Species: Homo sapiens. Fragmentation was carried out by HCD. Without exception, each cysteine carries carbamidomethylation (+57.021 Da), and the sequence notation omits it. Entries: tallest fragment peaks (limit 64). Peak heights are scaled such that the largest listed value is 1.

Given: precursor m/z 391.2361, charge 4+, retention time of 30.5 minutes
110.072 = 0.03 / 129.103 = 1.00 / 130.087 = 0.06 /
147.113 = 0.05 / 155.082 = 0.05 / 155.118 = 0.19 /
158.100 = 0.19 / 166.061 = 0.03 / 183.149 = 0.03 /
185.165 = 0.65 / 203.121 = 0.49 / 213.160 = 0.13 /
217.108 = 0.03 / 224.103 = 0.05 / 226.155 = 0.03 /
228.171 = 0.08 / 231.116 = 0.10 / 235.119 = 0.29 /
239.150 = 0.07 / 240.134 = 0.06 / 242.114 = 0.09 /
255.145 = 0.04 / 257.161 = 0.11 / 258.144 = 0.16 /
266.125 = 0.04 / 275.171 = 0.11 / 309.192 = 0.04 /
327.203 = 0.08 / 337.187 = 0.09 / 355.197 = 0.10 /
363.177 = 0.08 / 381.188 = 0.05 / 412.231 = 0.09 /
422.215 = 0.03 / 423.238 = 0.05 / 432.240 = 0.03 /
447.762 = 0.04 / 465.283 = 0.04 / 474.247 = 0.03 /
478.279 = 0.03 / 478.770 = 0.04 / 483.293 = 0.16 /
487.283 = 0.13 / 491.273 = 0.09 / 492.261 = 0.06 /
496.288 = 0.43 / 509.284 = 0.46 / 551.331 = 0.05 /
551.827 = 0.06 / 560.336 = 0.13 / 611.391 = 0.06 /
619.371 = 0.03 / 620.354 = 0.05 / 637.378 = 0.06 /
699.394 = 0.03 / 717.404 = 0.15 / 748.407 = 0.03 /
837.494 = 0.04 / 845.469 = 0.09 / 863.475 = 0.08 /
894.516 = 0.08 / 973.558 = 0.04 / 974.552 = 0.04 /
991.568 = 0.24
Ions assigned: y1 at 147.113 | y2 at 275.171 | y3 at 412.231 | y4 at 509.284 | y4++ at 255.145 | y5 at 637.378 | y7 at 837.494 | y8 at 894.516 | y8++ at 447.762 | y9 at 991.568 | y9++ at 496.288 | y10++ at 560.336 | b2 at 213.160 | y1-H2O at 129.103 | y1-NH3 at 130.087 | y2-H2O at 257.161 | y2-NH3 at 258.144 | y4-H2O at 491.273 | y4-NH3 at 492.261 | y5-NH3 at 620.354 | y9-H2O at 973.558 | y9-NH3 at 974.552 | y9-H2O++ at 487.283 | y10-H2O++ at 551.331 | y10-NH3++ at 551.827 | a2 at 185.165 | internal PG at 155.082 | internal VM-CO at 203.121 | internal PGS-H2O at 224.103 | internal KP at 226.155 | internal VK at 228.171 | internal VM at 231.116 | internal PH at 235.119 | internal PGS at 242.114 | internal HQ at 266.125 | internal PGSI at 355.197 | internal PHQ at 363.177 | internal PGSIK at 483.293 | H immonium at 110.072
Best candidate: LVMVKPGSIKPHQK (confident)
Molecular formula: C71H124N20O17S
Precursor error: -1.3 ppm
Cleavages seen: 10 of 13
Organism: Homo sapiens
Neutral mass: 1560.915 Da